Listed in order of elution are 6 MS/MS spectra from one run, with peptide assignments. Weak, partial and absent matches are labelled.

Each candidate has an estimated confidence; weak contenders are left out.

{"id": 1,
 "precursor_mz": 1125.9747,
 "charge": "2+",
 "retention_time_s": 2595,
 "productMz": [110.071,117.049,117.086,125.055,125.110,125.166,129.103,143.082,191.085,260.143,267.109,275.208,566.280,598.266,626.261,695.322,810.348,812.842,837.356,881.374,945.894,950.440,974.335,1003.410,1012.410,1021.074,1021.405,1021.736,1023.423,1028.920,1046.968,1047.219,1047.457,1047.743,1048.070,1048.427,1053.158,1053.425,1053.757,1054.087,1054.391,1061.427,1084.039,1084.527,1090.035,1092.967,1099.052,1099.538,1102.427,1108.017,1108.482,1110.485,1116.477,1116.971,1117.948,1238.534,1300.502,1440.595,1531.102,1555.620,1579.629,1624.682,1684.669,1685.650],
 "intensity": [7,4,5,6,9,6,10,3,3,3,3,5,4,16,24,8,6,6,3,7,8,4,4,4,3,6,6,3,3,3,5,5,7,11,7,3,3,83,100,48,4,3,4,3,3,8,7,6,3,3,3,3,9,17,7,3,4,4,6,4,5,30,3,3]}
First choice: MIDEHPNLC[+57.0215]QSDDEC[+57.0215]MKK as its M+1 isotope
Confidence: 99%
Explained intensity: 32% | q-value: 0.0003
Annotation: y13 1624.682, b5 626.261, precursor-H2O²⁺ iso1 1116.971, a5 598.266, y1-H2O 129.103, precursor-H2O²⁺ 1116.477, y15²⁺ 945.894, y5 695.322, immonium H 110.071, y14²⁺ 881.374, y13²⁺ 812.842, y6 810.348, y2 275.208, y10 1300.502, b13 1555.620, b8 950.440, y16²⁺ 1003.410, y4 566.280, b12 1440.595, y8 1012.410, b14 1684.669, b10 1238.534, b7 837.356, b9 1110.485

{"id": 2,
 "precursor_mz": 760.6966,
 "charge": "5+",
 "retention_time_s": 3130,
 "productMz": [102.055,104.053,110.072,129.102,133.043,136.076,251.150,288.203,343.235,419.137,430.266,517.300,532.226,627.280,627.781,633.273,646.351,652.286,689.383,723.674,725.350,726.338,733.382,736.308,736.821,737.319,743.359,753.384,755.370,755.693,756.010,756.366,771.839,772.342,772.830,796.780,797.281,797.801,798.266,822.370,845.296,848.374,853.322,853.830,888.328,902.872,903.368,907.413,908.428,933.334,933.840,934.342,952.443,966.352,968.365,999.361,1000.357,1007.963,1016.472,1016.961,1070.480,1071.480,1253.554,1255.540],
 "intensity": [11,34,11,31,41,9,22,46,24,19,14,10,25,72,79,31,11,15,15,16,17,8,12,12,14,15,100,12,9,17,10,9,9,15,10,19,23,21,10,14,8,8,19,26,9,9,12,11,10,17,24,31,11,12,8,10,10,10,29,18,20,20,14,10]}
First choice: HSSSDDESSKPC[+57.0215]C[+57.0215]DLC[+57.0215]MC[+57.0215]TASMPPQC[+57.0215]HC[+57.0215]ADIR
Confidence: 90%
Explained intensity: 42% | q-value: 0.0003 | Termini: one end was not made by the enzyme
Annotation: y10²⁺ iso1 627.781, y10²⁺ 627.280, y2 288.203, immonium C(cam) 133.043, immonium M 104.053, b16²⁺ iso2 934.342, b15²⁺ iso1 853.830, b16²⁺ iso1 933.840, b14²⁺ iso1 797.281, b15²⁺ 853.322, b14²⁺ 796.780, b16²⁺ 933.334, y13²⁺ iso1 772.342, y10 1253.554, y14²⁺ 822.370, y12²⁺ 736.308, immonium H 110.072, immonium E 102.055, y13²⁺ 771.839, b8 845.296

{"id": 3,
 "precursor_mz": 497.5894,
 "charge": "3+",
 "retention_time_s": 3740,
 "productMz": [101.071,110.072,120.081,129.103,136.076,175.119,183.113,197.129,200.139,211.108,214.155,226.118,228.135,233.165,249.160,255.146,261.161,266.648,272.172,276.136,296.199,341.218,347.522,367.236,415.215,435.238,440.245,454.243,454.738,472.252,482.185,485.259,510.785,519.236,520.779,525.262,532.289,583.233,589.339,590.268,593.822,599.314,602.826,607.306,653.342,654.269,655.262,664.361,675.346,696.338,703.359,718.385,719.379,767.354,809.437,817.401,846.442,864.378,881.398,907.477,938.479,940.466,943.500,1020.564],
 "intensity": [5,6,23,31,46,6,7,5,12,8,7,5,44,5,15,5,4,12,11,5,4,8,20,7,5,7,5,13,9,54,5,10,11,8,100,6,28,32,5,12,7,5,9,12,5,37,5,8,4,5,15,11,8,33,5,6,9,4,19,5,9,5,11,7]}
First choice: YLFQEGVC[+57.0215]FAKK as its M+1 isotope
Confidence: 55%
Annotation: immonium Y 136.076, y1-H2O 129.103, immonium F 120.081, a2 249.160, y10²⁺ 607.306, y8 938.479, y9-NH3²⁺ 525.262, immonium Q 101.071, y7 809.437, y5 653.342

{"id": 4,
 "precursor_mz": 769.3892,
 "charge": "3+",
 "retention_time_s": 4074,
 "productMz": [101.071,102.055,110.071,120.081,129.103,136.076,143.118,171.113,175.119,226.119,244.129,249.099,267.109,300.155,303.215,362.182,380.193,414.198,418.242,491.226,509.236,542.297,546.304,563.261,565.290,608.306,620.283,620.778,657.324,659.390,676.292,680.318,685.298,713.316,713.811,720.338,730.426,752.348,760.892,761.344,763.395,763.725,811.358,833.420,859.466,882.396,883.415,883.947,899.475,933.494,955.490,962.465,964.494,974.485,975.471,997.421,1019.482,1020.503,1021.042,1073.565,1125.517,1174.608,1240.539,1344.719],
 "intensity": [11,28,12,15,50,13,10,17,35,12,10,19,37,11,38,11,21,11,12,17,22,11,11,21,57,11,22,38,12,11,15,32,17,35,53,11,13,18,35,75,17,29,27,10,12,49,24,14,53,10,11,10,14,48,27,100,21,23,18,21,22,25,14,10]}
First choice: EHLEPNLEGLTVDEAIQN[+0.9840]KR
Confidence: 99%
Explained intensity: 40% | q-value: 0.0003
Annotation: y16²⁺ 899.475, y8 974.485, y2 303.215, b2 267.109, y1 175.119, precursor-NH3³⁺ 763.725, a1 102.055, y10 1174.608, b4 509.236, b3 380.193, b9 1019.482, y9 1073.565, b2-H2O 249.099, b4-H2O 491.226, precursor-H2O³⁺ 763.395, y6 730.426, y7 859.466, y3 418.242, immonium H 110.071, b11-H2O²⁺ 608.306, y5 659.390, internal NLEG 414.198, internal LEG 300.155, immonium Q 101.071, y17-NH3²⁺ 955.490, b6 720.338, y4 546.304, b3-H2O 362.182, y12 1344.719, b8 962.465, b7 833.420

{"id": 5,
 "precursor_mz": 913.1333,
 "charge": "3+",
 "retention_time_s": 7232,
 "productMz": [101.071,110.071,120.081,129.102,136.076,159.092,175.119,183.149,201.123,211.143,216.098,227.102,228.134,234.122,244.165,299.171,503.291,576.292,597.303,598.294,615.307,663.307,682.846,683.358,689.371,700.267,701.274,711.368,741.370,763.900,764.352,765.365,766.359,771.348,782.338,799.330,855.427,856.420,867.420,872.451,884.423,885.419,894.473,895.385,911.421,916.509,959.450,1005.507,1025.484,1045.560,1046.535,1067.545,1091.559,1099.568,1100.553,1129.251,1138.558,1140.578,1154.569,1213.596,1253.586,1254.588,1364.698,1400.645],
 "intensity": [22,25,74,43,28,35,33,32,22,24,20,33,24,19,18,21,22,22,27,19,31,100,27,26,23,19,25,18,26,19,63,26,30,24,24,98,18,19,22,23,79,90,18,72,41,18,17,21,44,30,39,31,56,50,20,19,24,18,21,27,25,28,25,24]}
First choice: SVSQNVLPLLQSAFDLNFTPREFD
Confidence: 90%
Explained intensity: 28% | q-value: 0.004 | Termini: one end was not made by the enzyme
Annotation: y5 663.307, immonium F 120.081, y6 764.352, y8 1025.484, y7 911.421, b6 615.307, y10 iso1 1254.588, b6-H2O 597.303, y10 1253.586, y11 1400.645, y9 1138.558, y13-NH3²⁺ 771.348, immonium Q 101.071, y17²⁺ 1005.507, b6-NH3 598.294, b7-NH3 711.368

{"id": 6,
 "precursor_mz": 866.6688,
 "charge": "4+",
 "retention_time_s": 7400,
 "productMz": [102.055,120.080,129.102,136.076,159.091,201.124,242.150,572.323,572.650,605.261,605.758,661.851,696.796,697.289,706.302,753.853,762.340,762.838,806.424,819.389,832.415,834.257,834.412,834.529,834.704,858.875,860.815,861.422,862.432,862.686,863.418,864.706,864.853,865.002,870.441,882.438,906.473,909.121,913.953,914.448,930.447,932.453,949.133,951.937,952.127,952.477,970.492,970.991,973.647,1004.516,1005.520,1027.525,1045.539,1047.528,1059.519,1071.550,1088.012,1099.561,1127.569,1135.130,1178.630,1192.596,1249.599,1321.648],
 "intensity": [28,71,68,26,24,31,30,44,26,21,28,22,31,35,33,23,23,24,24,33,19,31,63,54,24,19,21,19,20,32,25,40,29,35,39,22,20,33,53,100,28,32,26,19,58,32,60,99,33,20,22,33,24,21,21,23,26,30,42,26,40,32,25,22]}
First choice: GKHQQEEEN[+0.9840]EGGSILSGFTLEFLEHAFSVDK
Confidence: 30%
Could also be: GKHQQEEENEGGSILSGFTLEFLEHAFSVDK as its M+1 isotope, 25%; GKHQQ[+0.9840]EEENEGGSILSGFTLEFLEHAFSVDK, 15%; GKHQ[+0.9840]QEEENEGGSILSGFTLEFLEHAFSVDK, 15%
Annotation (first sequence): y8-H2O 914.448, y17²⁺ iso1 970.991, immonium F 120.080, y1-H2O 129.102, y17²⁺ 970.492, y16²⁺ 913.953, y21²⁺ 1127.569, y15²⁺ 870.441, b13-H2O²⁺ 697.289, y9-H2O 1027.525, b13²⁺ 706.302, b15²⁺ 819.389, y10 1192.596, y8 932.453, b10²⁺ 605.758, immonium E 102.055, y23²⁺ 1249.599, b14²⁺ 762.838, y9 1045.539, y11 1321.648, y15-H2O²⁺ 861.422

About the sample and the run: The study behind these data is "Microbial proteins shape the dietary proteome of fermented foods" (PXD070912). Sample details: material: tempeh; extract: SDS lysate, S-Trap tryptic peptides. Proteins were digested with trypsin. The peptide ions were fragmented by HCD; the mass spectrometer was Orbitrap Exploris 480.